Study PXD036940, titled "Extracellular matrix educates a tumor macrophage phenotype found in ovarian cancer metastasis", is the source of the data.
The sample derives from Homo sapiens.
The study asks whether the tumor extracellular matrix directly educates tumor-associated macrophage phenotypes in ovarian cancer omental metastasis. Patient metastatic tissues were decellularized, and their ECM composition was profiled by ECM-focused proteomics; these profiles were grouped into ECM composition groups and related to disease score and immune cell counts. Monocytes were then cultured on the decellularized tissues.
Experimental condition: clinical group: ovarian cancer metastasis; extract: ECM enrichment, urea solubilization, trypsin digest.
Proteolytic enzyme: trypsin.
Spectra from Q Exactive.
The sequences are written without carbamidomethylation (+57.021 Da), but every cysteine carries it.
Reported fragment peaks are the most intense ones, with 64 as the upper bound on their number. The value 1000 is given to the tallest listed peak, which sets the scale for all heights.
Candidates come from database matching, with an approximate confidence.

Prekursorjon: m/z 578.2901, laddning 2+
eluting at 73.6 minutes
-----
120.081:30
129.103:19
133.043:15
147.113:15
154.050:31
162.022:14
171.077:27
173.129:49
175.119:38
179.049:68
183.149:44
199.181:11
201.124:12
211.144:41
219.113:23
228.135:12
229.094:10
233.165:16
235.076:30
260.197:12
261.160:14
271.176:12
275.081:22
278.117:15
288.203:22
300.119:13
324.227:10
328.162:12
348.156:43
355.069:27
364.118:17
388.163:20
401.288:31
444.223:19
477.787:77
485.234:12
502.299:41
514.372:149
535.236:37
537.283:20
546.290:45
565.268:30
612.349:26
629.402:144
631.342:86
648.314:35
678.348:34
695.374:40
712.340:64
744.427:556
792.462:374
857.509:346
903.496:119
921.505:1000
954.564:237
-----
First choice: SM[Oxidation]EYDILIR [firm]
PTMs: oxidation on M2
Molecular formula: C50H82N12O17S
Protein: Laminin subunit beta-1 (LAMB1, P07942)
Protein positions: 607-615
Measured neutral mass: 1154.566 Da
Annotated peaks: 921.505 (y7), 792.462 (y6), 514.372 (y4), 629.402 (y5), 903.496 (y7-H2O), 546.290 (precursor-CH4SO^2+), 175.119 (y1), 401.288 (y3), 235.076 (b2), 171.077 (b2-CH4SO), 288.203 (y2), 364.118 (b3), 300.119 (b3-CH4SO), 271.176 (y2-NH3)